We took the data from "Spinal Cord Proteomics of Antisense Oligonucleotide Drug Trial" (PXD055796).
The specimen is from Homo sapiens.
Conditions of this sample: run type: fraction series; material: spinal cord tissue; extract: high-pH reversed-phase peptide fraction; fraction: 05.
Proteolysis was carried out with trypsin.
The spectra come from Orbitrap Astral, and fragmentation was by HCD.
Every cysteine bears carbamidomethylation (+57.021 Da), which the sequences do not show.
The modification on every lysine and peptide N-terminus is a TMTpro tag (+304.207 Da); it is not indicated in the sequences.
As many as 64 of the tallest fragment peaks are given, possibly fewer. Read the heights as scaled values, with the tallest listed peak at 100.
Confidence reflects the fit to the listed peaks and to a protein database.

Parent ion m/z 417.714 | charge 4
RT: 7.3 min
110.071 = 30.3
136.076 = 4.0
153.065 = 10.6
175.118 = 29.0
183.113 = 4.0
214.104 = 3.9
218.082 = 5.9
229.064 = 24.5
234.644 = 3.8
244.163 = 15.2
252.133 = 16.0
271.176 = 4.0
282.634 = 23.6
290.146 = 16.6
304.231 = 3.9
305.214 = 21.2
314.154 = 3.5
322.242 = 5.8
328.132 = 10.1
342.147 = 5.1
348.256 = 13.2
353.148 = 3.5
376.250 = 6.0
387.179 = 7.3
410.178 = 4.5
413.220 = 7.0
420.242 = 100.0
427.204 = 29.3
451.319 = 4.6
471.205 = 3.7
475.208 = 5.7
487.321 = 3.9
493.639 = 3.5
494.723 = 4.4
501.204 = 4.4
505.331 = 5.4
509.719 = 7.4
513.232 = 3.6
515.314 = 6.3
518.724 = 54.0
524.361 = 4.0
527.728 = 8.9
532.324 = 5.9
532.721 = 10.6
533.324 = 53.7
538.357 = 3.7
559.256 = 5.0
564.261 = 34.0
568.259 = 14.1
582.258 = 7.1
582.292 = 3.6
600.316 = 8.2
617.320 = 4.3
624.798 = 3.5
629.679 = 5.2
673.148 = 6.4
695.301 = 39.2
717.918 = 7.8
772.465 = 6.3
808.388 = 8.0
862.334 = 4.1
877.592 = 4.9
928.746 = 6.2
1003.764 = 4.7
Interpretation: DIVN(-nh3)MLMHHDR
Reliability: 70%
Peak labels:
110.071	imm H
175.118	y1
214.104	y3^2
229.064	internal N(-nh3)M
282.634	y4^2
290.146	y2
305.214	intact tag
328.132	internal VN(-nh3)M
342.147	internal N(-nh3)ML
410.178	y3-NH3
420.242	b1
427.204	y3
505.331	a2
509.719	y8-H2O^2
513.232	internal MLMH
515.314	b2-H2O
518.724	y8^2
533.324	b2
559.256	y9-H2O^2
564.261	y4
568.259	y9^2
624.798	y10^2
695.301	y5
808.388	y6